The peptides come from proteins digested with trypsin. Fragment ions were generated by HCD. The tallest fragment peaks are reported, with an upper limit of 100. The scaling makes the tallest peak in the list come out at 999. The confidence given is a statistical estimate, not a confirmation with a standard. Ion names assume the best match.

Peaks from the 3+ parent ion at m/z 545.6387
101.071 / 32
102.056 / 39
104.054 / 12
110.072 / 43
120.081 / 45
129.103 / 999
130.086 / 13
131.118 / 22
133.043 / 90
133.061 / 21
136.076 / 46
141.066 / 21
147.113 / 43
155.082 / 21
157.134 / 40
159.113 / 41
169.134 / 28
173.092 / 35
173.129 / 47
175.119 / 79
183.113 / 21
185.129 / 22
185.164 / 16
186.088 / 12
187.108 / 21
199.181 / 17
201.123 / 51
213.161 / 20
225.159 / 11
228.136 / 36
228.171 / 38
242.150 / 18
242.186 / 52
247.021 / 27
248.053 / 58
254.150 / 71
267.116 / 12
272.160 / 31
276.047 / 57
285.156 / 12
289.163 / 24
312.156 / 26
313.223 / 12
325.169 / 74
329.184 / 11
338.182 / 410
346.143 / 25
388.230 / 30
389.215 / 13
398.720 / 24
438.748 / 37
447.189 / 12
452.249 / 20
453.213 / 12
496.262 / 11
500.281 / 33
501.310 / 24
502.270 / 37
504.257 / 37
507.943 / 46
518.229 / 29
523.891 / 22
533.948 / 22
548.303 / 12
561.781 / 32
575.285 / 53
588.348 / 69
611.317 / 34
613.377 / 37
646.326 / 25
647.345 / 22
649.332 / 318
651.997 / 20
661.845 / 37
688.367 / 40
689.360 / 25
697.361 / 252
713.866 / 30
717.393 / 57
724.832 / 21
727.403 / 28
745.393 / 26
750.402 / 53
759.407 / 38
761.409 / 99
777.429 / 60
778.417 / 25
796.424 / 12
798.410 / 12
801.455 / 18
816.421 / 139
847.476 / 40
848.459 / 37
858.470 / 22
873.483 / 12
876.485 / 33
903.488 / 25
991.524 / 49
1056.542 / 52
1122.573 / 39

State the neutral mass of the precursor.
The m/z less the proton mass (1.00728), all multiplied by 3, is 1633.894 Da.

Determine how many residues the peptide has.
The peptide is 14 residues long.

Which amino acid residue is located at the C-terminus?
Arginine, R.

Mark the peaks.
175.119 → y1+ +R
338.182 → y2+ +Y
453.213 → y3+ +D
649.332 → y5+ +PV
325.169 → y5++
777.429 → y6+ +K
389.215 → y6++
876.485 → y7+ +V
438.748 → y7++
991.524 → y8+ +D
496.262 → y8++
1122.573 → y9+ +M
561.781 → y9++
611.317 → y10++ +V
661.845 → y11++ +T
697.361 → y12++ +A
761.409 → y13++ +K
507.943 → y13+++
242.186 → b2+ +IK
313.223 → b3+ +A
759.407 → b7+
858.470 → b8+ +V
688.367 → y12-H2O++
225.159 → b2-NH3+
254.150 → internal-ATV-H2O
272.160 → internal-ATV
312.156 → internal-PVD
346.143 → internal-VMD
447.189 → internal-TVMD
104.054 → immonium M
136.076 → immonium Y

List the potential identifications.
IKATVMDVKPVDYR (confidence 99%)